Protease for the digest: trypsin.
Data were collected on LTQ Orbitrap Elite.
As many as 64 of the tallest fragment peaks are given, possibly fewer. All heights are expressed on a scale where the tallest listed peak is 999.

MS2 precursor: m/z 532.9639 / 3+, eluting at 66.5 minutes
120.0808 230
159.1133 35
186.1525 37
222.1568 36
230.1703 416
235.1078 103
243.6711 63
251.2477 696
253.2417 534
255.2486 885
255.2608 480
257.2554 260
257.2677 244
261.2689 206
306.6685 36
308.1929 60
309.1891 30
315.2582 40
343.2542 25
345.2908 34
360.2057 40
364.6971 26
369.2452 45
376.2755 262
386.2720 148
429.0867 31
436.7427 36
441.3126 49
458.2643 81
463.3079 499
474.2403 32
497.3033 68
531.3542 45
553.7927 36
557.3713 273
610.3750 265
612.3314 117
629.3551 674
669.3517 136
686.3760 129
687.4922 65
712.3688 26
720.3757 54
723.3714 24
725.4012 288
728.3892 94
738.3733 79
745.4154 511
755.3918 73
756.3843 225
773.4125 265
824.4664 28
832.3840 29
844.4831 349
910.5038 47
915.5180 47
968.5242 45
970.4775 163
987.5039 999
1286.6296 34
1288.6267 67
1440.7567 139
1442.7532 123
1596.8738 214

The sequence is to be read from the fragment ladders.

The precursor at m/z 532.9639, charge 3+, has a neutral mass of 1595.870 Da.

y ladder (C-terminus first), start = water + proton (19.018):
y1 376.2755: +357.2577 = K(+229.16)
y2 463.3079: +87.0324 = S
y3 610.3750: +147.0671 = F
y4 725.4012: +115.0262 = D
y5 824.4664: +99.0652 = V
y7 968.5242: +144.0578 = a gap (could be G + S, in either order)
From: last y ion; to: whole peptide (MH+); difference: 628.35 = a gap, not read here

b series read N-terminus first; origin at a proton (1.007):
b1 386.2720: +385.2647 = R with the terminal +229.16
b3 629.3551: +243.0831 = a gap (could be D + Q, or E + N, or G + W, in either order)
b4 686.3760: +57.0209 = G
b5 773.4125: +87.0365 = S
b7 987.5039: +214.0914 = a gap (could be D + V, in either order)
Final b -> MH+ less water: 591.36 = a gap, not read here

Putting the steps together: [TMT6plex]-R[243.0831]GSVDFSK[TMT6plex]. This is not a full sequence.

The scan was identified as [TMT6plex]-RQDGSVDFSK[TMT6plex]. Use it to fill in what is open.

243.0831: QD, 243.086 by calculation
Peptide mass: 1595.867 Da (calculated).

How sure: 99%
Peak annotations:
- Imm-F, 120.0808
- intact tag, 230.1703
- int. FS, 235.1078
- b3-NH3++, 306.6685
- y1, 376.2755
- b1, 386.2720
- b6++, 436.7427
- y2, 463.3079
- b2-NH3, 497.3033
- y3, 610.3750
- b3-NH3, 612.3314
- b3, 629.3551
- b4-NH3, 669.3517
- b4, 686.3760
- y4, 725.4012
- a5, 745.4154
- b5-H2O, 755.3918
- b5-NH3, 756.3843
- b5, 773.4125
- y5, 824.4664
- y7, 968.5242
- b7-NH3, 970.4775
- b7, 987.5039
- parent, 1596.8738